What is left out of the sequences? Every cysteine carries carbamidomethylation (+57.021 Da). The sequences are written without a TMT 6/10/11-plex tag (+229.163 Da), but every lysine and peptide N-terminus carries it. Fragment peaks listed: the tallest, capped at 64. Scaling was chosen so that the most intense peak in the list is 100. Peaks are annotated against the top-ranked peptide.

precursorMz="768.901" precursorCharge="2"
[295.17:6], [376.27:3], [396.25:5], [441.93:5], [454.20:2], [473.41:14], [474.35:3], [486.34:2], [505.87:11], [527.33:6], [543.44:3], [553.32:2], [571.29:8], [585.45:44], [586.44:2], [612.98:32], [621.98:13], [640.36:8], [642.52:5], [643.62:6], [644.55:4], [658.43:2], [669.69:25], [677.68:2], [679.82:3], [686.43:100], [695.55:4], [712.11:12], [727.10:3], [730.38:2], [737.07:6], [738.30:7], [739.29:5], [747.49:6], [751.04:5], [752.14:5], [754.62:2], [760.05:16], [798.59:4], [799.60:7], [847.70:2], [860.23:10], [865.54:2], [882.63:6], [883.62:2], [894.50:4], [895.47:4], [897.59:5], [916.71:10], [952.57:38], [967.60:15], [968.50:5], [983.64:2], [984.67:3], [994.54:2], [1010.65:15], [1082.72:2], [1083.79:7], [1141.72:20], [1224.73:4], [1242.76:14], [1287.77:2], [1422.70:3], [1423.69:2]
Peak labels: 295.17 y(2), 396.25 y(3), 486.34 b(2), 527.33 y(4), 585.45 b(3), 586.44 b(3) isotope, 640.36 y(5), 760.05 p-H2O^2+, 897.59 b(6), 952.57 y(8), 1010.65 b(7), 1141.72 b(8), 1224.73 b(9)-H2O, 1242.76 b(9)
Matches:
1. QQVPTNLMTFE 99%
Mods: only the fixed ones | Calculated monoisotopic mass: 1535.7857 Da | Matched intensity: 32% | Cleavages seen: 6 of 10 | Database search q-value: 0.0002 | Protein: Ras-specific guanine nucleotide-releasing factor RalGPS2 (RALGPS2, Q86X27) | Protein positions: 573-583 | Organism: Homo sapiens | Neutral mass: 1535.787 Da

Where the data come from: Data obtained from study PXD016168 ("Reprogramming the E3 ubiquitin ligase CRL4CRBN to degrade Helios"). The sample was taken from Homo sapiens. Recorded for this sample: run type: fraction series; strain: Jurkat; material: cells; health: T-cell acute lymphoblastic leukemia cell line; time: 4 hours; tmt channels: vehicle (DMSO) x3, ALV1 1 µM, ALV2 1 µM; fraction: 20. The enzyme used for digestion was trypsin. Setup: Orbitrap Fusion Lumos, CID. MS2 resolution: low (0.5 m/z tolerance).